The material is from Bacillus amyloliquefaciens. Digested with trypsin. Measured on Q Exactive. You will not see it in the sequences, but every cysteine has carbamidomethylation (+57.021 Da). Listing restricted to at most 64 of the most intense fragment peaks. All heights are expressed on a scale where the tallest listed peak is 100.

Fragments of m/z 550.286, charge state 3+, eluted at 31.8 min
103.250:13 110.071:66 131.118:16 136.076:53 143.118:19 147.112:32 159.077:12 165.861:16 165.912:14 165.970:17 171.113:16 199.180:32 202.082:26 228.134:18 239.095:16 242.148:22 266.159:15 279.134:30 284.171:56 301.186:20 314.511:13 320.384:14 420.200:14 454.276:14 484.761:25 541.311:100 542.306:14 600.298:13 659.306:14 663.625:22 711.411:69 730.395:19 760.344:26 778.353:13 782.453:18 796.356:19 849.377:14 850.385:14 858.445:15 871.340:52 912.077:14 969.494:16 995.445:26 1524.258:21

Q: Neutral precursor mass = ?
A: The expression (m/z − 1.00728) × 3 evaluates to 1647.836 Da.

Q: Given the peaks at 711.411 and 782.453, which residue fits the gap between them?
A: The step is 71.042; alanine (A) has residue mass 71.037 and matches it.

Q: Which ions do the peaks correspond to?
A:
110.071	imm. H
143.118	IG-CO internal
147.112	y1
159.077	SA internal
171.113	IG internal
202.082	b2
228.134	NI internal
242.148	AGI internal
266.159	y2-H2O
284.171	y2
454.276	y4
541.311	y5
711.411	y7
778.353	b8-H2O
782.453	y8
796.356	b8
849.377	b9-H2O
850.385	b9-H2O iso1
995.445	b11

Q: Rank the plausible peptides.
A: SNIGHAESAAGISGLHK (high)

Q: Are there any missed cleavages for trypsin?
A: No missed sites.

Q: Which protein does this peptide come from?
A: Polyketide synthase type I (difH, Q1RS46), residues 780 to 796 (shared; other genes: 2).